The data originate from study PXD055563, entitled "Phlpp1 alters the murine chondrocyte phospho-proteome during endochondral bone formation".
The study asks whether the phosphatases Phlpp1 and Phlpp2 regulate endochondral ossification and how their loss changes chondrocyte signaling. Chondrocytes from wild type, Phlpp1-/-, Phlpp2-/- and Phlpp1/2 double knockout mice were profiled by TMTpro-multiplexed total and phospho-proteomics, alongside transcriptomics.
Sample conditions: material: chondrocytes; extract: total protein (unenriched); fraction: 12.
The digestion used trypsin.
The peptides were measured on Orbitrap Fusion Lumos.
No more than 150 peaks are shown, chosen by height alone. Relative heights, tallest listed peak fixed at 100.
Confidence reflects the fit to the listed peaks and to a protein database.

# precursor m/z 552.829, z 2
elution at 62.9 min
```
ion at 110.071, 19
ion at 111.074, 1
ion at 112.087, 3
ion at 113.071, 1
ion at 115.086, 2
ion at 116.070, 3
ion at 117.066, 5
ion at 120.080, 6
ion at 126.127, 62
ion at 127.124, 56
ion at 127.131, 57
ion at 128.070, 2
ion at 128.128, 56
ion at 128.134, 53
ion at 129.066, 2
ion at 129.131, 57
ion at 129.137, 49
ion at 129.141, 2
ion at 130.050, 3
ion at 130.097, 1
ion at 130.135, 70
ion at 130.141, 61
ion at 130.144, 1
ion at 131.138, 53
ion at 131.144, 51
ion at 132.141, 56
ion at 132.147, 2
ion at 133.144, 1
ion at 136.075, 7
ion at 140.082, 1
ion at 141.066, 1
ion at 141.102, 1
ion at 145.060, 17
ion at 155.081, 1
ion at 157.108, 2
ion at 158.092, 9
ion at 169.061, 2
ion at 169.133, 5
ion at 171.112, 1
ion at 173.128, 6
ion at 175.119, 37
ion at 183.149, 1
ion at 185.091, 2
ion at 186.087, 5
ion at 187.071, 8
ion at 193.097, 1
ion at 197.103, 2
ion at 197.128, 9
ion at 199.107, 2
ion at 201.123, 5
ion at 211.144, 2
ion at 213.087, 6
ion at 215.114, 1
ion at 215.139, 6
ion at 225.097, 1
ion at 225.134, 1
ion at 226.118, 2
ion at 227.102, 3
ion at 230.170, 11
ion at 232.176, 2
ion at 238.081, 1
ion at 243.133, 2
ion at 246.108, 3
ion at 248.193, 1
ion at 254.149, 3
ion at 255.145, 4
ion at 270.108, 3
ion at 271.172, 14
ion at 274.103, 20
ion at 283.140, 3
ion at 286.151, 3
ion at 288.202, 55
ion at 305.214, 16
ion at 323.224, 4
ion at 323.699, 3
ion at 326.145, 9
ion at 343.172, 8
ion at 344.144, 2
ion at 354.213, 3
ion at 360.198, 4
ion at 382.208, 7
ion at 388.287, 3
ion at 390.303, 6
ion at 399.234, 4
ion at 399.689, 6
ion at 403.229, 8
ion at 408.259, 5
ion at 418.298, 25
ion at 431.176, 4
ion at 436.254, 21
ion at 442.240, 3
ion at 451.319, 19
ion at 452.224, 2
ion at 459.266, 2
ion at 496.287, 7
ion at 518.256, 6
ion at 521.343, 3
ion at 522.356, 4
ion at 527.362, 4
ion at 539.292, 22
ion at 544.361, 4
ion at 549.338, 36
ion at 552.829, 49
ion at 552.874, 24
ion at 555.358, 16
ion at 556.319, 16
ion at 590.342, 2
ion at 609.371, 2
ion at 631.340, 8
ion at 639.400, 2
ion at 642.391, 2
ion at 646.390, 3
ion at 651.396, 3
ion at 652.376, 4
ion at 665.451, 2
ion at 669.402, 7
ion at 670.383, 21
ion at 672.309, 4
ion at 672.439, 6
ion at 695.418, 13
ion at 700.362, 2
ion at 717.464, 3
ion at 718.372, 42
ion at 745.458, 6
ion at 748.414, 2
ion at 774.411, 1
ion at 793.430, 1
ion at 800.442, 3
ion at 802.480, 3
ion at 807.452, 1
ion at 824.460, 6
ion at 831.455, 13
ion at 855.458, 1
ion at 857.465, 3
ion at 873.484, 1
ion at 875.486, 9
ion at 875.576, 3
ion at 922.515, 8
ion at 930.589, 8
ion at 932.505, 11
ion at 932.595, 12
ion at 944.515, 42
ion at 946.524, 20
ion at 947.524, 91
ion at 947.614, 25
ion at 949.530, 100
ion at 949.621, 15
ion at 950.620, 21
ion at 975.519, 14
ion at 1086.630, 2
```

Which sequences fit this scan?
{"(tmtpro)-MLPVGQR": 0.98}

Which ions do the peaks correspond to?
R-NH3 immonium at 112.087; reporter ion at 126.127; reporter ion at 127.124; reporter ion at 127.131; reporter ion at 128.128; reporter ion at 128.134; reporter ion at 129.131; reporter ion at 129.137; reporter ion at 129.141; reporter ion at 130.135; reporter ion at 130.141; reporter ion at 130.144; reporter ion at 131.138; reporter ion at 131.144; reporter ion at 132.141; reporter ion at 132.147; reporter ion at 133.144; y1-H2O at 157.108; y1-NH3 at 158.092; y1 at 175.119; y2-NH3 at 286.151; whole tag at 305.214; y3-NH3 at 343.172; y3 at 360.198; a1 at 408.259; b1 at 436.254; y4-NH3 at 442.240; y4 at 459.266; a2 at 521.343; y5-NH3 at 539.292; b2 at 549.338; p 2+ at 552.829; y5 at 556.319; b3 at 646.390; y6-NH3 at 652.376; y6 at 669.402; a4 at 717.464; b4 at 745.458; b5 at 802.480

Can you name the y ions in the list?
y1, y3, y4, y5 and y6.

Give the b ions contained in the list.
b1, b2, b3, b4 and b5.

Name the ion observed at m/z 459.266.
The peak at m/z 459.266 is y4: the last 4 residues (VGQR), charge 1+.